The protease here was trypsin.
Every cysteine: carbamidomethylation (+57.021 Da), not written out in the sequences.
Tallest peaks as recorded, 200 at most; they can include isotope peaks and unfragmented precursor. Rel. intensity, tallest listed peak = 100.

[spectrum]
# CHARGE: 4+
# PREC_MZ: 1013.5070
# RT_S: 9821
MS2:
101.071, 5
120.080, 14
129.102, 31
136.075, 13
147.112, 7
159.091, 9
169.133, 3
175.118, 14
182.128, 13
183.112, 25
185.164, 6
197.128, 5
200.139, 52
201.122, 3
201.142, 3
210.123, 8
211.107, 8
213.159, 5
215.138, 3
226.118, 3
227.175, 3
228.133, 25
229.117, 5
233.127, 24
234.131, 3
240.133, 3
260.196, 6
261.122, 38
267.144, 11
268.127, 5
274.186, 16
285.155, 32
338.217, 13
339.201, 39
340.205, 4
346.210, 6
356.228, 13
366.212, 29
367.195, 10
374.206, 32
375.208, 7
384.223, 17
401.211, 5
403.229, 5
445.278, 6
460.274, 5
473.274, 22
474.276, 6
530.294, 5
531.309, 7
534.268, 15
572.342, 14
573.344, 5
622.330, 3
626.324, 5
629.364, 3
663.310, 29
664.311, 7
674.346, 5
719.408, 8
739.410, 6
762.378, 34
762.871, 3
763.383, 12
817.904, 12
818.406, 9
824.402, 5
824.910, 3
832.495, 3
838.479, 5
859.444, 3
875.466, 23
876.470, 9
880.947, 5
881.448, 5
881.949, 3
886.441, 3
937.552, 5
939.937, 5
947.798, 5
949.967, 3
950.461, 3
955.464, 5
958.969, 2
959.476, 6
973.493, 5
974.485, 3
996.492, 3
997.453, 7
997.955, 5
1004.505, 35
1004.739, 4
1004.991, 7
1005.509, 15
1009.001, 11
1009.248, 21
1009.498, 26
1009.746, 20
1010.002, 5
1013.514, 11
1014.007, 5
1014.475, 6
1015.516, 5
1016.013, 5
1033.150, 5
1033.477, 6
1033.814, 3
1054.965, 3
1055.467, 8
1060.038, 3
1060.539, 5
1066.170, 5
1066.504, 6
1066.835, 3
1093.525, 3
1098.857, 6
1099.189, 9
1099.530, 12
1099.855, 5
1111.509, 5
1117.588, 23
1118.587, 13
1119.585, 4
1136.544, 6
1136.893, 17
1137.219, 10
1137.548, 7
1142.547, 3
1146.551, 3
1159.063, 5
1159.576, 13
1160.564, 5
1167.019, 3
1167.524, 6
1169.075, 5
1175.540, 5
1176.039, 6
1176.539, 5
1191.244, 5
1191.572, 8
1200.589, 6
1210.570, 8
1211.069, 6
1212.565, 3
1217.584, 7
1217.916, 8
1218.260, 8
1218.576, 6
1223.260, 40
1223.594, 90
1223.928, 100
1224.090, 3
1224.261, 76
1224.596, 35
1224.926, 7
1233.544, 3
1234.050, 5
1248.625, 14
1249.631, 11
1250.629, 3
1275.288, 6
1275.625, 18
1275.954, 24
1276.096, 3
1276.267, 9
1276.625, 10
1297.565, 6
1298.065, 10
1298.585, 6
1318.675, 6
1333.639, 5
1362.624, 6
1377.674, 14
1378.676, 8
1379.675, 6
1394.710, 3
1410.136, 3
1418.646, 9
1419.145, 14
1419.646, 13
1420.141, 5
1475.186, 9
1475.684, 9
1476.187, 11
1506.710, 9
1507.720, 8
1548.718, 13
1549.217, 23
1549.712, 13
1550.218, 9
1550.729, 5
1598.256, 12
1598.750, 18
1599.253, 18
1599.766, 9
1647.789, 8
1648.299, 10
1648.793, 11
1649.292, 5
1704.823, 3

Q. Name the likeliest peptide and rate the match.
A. QVGVPYIVVFLNKEDQLDDEDKEEMLELVEMEVR, 0.99

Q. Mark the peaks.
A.
a1	101.071
F immonium	120.080
Y immonium	136.075
internal-VP-CO	169.133
y1	175.118
internal-IV-CO	185.164
internal-VP	197.128
a2	200.139
internal-LD-CO	201.122
a2 iso1	201.142
b2-H2O	210.123
b2-NH3	211.107
internal-IV	213.159
b2	228.133
internal-LD	229.117
internal-PY-CO	233.127
internal-PY-CO iso1	234.131
internal-PY	261.122
b3-H2O	267.144
b3-NH3	268.127
y2	274.186
b3	285.155
internal-VVF	346.210
a4	356.228
b4-H2O	366.212
b4-NH3	367.195
internal-PYI	374.206
internal-PYI iso1	375.208
b4	384.223
y3	403.229
internal-VPYI	473.274
internal-VPYI iso1	474.276
y4	534.268
internal-PYIVV	572.342
internal-PYIVV iso1	573.344
b6-H2O	626.324
y5	663.310
y5 iso1	664.311
internal-PYIVVF	719.408
b7-H2O	739.410
y6	762.378
y6 iso1	763.383
y13^2	817.904
y13^2 iso1	818.406
b8-H2O	838.479
y7	875.466
y7 iso1	876.470
b9-H2O	937.552
y15^2	939.937
y16^2	997.453
y16^2 iso1	997.955
y8	1004.505
y8 iso1	1005.509
p-H2O^4	1009.001
p-NH3^4	1009.248
p-NH3^4 iso1	1009.498
p-NH3^4 iso2	1009.746
p-NH3^4 iso3	1010.002
y17^2	1054.965
y27^3	1098.857
y27^3 iso1	1099.189
y27^3 iso2	1099.530
y27^3 iso3	1099.855
y18^2	1111.509
y9	1117.588
y9 iso1	1118.587
y9 iso2	1119.585
y28^3	1136.544
y19-NH3^2	1167.019
y19-NH3^2 iso1	1167.524
y19^2	1175.540
y19^2 iso1	1176.039
y19^2 iso2	1176.539
b21-NH3^2	1200.589
y30^3	1223.260
y30^3 iso1	1223.594
y30^3 iso2	1223.928
y30^3 iso3	1224.261
y10	1248.625
y10 iso1	1249.631
y10 iso2	1250.629
y32^3	1275.288
y32^3 iso1	1275.625
y32^3 iso2	1275.954
y21^2	1297.565
y21^2 iso1	1298.065
y11	1377.674
y11 iso1	1378.676
y11 iso2	1379.675
y23-NH3^2	1410.136
y23^2	1418.646
y23^2 iso1	1419.145
y23^2 iso2	1419.646
y23^2 iso3	1420.141
y24^2	1475.186
y24^2 iso1	1475.684
y24^2 iso2	1476.187
y12	1506.710
y12 iso1	1507.720
y25^2	1548.718
y25^2 iso1	1549.217
y25^2 iso2	1549.712
y25^2 iso3	1550.218
y26^2	1598.256
y26^2 iso1	1598.750
y26^2 iso2	1599.253
y26^2 iso3	1599.766
y27^2	1647.789
y27^2 iso1	1648.299
y27^2 iso2	1648.793
y27^2 iso3	1649.292

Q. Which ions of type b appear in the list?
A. b2, b3 and b4.

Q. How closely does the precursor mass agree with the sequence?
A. Error in ppm: +3.3 (calculated m/z 1013.5036).

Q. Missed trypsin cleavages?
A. Missed cleavages: 2; C-terminal to K13 and K22.